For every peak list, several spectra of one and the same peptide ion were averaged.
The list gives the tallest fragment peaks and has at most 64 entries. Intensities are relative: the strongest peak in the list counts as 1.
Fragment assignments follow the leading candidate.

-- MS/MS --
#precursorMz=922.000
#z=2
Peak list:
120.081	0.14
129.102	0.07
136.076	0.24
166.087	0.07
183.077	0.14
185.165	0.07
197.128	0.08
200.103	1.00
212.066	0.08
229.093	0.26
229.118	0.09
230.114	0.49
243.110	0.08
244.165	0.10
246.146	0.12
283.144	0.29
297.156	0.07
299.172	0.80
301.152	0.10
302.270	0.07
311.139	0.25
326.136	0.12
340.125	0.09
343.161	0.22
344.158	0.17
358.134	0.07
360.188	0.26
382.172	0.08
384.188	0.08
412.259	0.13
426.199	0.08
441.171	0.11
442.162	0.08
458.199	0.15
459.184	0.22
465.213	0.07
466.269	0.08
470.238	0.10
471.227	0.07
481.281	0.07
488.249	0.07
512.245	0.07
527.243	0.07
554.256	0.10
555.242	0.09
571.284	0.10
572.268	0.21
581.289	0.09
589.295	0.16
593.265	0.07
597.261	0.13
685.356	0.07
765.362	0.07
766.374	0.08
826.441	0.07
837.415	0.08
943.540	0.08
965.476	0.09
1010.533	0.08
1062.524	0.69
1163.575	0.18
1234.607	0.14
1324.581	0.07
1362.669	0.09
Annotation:
m/z 183.077: b2-NH3
m/z 200.103: b2
m/z 229.118: y2-NH3
m/z 246.146: y2
m/z 299.172: b3
m/z 343.161: y3-NH3
m/z 344.158: internal TQN
m/z 360.188: y3
m/z 412.259: b4
m/z 458.199: internal TQNN
m/z 470.238: y4-H2O
m/z 488.249: y4
m/z 571.284: y5-H2O
m/z 572.268: y5-NH3
m/z 589.295: y5
m/z 685.356: y6-NH3
m/z 1010.533: b10-H2O
Proposed sequence: AQVINTNSLSLITQNNI - good
Modifications: none
Explained intensity: 40%
From protein: Flagellin (fliC, P04949)
Species: Escherichia coli

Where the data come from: Taxonomy: Escherichia coli. The fragments were produced by HCD.